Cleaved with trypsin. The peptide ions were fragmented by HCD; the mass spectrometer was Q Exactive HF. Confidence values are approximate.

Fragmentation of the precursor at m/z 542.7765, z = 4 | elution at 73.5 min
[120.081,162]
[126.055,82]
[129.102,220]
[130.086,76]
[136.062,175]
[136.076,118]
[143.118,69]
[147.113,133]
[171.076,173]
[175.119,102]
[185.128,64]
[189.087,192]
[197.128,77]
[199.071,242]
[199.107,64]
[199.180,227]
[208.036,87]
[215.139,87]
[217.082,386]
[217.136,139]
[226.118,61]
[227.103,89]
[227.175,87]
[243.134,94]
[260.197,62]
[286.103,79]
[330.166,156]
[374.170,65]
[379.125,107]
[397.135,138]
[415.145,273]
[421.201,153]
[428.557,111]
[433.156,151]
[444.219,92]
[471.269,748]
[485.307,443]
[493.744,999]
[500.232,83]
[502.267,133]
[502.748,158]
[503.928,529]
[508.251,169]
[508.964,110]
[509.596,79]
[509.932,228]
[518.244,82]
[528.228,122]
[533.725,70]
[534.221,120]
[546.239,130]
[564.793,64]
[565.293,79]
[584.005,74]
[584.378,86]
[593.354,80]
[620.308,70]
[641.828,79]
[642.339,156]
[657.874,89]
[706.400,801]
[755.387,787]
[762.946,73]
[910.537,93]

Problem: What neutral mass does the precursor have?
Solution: 2167.077 Da, calculated as (m/z − 1.00728) × 4.

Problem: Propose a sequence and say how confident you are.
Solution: ESSEIIPEFKS[Phospho]EKVPQLK (99%)

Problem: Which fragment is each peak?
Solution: 120.08 [imm. F], 129.10 [y1-H2O], 130.09 [y1-NH3], 147.11 [y1], 189.09 [a2], 197.13 [int(VP)], 199.07 [b2-H2O], 199.11 [int(PE-CO)], 199.18 [int(II-CO)], 215.14 [int(EI-CO)], 217.08 [b2], 226.12 [int(PQ)], 227.10 [int(PE)], 227.18 [int(II)], 243.13 [int(EI)], 260.20 [y2], 286.10 [b3-H2O], 330.17 [int(SEI)], 374.17 [int(PEF)], 415.15 [b4-H2O], 433.16 [b4], 485.31 [y4], 502.27 [int(PEFK)], 503.93 [y12+++], 518.24 [a5], 528.23 [b5-H2O], 546.24 [b5], 584.38 [y5], 593.35 [y10-H3PO4++], 642.34 [y10++], 657.87 [y11-H3PO4++], 706.40 [y12-H3PO4++], 755.39 [y12++], 762.95 [y13-H3PO4++], 910.54 [y8-H3PO4]